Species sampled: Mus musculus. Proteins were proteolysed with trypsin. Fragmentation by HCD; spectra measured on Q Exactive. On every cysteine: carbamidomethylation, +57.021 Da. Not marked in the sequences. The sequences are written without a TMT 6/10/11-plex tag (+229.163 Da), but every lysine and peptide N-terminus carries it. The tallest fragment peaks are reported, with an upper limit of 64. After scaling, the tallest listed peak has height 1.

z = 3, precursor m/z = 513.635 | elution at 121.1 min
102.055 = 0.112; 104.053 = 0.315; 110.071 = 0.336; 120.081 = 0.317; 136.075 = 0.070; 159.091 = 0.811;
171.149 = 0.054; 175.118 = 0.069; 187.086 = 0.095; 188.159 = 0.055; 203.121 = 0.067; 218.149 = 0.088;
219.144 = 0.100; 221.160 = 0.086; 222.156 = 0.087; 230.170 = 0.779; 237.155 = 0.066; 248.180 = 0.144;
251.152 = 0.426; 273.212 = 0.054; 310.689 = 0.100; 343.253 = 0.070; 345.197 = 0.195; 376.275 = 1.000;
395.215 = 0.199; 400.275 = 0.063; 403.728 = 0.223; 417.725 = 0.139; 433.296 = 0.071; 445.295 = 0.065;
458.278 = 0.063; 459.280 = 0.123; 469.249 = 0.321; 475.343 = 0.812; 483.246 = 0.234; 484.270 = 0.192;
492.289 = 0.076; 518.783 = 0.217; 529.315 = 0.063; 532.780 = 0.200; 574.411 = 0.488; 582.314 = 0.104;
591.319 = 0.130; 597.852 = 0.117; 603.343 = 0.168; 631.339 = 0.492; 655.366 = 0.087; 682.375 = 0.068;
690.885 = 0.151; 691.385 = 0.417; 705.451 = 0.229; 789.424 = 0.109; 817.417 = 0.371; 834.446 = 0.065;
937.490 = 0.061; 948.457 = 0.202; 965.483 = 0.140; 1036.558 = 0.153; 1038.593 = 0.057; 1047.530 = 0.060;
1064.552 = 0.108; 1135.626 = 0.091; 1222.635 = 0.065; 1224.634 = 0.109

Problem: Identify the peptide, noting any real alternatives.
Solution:
1. DRFWMVVK (0.99)

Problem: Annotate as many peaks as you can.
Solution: 104.053 imm(M) | 120.081 imm(F) | 159.091 imm(W) | 230.170 tag ion | 251.152 b2²⁺ | 345.197 b1 | 376.275 y1 | 417.725 b4²⁺ | 475.343 y2 | 483.246 b5²⁺ | 484.270 b2-NH3 | 532.780 b6²⁺ | 574.411 y3 | 582.314 b7²⁺ | 597.852 y7²⁺ | 631.339 b3-NH3 | 705.451 y4 | 817.417 b4-NH3 | 834.446 b4 | 937.490 a5 | 948.457 b5-NH3 | 965.483 b5 | 1036.558 a6 | 1038.593 y6 | 1047.530 b6-NH3 | 1064.552 b6

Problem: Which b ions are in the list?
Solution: b1, b2, b4, b5, b6 and b7.

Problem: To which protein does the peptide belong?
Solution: Mitochondrial amidoxime reducing component 2 (Mtarc2, Q922Q1), residues 90 to 97.

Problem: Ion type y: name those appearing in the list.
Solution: y1, y2, y3, y4, y6 and y7.